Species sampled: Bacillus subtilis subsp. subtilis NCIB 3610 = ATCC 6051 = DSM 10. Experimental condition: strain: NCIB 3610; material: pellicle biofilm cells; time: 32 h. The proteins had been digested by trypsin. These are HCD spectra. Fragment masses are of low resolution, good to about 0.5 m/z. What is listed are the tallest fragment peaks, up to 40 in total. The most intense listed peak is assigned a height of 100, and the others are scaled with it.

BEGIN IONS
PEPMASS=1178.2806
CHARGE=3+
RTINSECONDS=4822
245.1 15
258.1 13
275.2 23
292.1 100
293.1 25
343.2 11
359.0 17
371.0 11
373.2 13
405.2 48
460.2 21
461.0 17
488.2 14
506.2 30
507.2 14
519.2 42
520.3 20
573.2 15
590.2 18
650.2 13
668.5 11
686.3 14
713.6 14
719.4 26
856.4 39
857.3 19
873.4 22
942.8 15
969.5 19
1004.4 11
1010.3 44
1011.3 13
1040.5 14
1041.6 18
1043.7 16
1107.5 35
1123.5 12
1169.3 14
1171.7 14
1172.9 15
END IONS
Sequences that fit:
#1 YQLTPM(+15.99)NTLIEGELSDLFAVIQAIHEAPFQK (confidence 90%)
PTMs: oxidation on M6
Molecular formula: C161H250N38O49S
Precursor error: +6.8 ppm
Intensity explained: 67%
Protein match: UPF0045 protein YqgV (yqgV, P54499)
Residues: 40-70
Organism: Bacillus subtilis
Observed mass: 3531.820 Da
Ions assigned:
b_2 292.1
b_3 405.2
y_27³⁺ 1010.3
y_4 519.2
y_7 856.4
y_20²⁺ 1107.5
b_4 506.2
y_6 719.4
y_2 275.2
y_4 isotope 520.3
y_8 969.5
y_7 isotope 857.3
y_5 590.2
b_18²⁺ 1041.6
y_28³⁺ 1043.7
y_5-NH3 573.2
b_4-H2O 488.2
y_21²⁺ 1171.7
y_9 1040.5
b_4 isotope 507.2
y_2-NH3 258.1